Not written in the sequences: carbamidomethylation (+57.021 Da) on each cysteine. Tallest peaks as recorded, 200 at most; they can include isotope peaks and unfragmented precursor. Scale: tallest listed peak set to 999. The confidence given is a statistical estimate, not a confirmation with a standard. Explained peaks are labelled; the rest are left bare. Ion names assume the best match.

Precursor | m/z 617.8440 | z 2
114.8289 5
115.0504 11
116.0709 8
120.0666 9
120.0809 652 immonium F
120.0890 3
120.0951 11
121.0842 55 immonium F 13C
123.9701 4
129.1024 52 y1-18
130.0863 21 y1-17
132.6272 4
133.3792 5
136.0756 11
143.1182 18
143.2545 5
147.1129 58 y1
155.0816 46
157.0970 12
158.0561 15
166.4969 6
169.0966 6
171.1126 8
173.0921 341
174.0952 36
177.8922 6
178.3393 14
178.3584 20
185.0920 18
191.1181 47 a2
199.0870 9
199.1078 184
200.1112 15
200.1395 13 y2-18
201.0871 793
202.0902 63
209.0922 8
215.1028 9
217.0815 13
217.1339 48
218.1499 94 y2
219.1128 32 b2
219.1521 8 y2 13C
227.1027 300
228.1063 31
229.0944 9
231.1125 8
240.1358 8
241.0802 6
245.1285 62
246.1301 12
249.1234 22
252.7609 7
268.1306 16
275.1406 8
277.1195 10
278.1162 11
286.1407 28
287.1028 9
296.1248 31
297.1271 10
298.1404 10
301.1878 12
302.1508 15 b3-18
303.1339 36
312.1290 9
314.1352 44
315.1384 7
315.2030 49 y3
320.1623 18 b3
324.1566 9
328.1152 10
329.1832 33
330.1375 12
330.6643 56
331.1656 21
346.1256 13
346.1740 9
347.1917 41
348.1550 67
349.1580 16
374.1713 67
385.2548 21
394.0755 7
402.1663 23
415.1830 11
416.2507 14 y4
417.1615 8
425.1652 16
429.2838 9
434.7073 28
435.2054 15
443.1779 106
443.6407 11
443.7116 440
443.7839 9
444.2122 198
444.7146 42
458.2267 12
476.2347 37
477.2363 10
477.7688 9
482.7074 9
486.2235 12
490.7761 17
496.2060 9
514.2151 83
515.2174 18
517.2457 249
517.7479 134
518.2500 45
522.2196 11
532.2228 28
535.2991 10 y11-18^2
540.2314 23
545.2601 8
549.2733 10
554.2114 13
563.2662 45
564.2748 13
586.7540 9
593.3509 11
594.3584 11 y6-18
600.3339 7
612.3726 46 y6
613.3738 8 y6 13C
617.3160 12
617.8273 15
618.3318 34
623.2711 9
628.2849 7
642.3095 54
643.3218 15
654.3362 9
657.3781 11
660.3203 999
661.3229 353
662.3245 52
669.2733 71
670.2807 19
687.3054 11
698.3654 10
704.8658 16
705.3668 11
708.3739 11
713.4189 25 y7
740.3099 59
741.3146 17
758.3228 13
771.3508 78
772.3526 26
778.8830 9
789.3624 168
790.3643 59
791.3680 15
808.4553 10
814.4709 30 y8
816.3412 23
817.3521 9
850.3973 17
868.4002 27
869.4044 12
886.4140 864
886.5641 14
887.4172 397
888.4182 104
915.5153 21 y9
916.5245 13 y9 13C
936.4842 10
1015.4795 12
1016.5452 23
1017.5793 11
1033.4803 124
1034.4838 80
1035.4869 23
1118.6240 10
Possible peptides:
1. FATTTTPVTPAK [0.90]
Mods: none
Matched intensity: 13%
Cleavages seen: 9 of 11
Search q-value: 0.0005
Peptide ends: one end was not made by the enzyme
Stretches of unproven order: F1-A2, P7-V8

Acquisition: The sample analysed here came from Arabidopsis thaliana. Conditions of this sample: material: whole seedlings; time: 11 days old. The peptides result from digestion with trypsin. Instrument and fragmentation method: Orbitrap Fusion Lumos, HCD.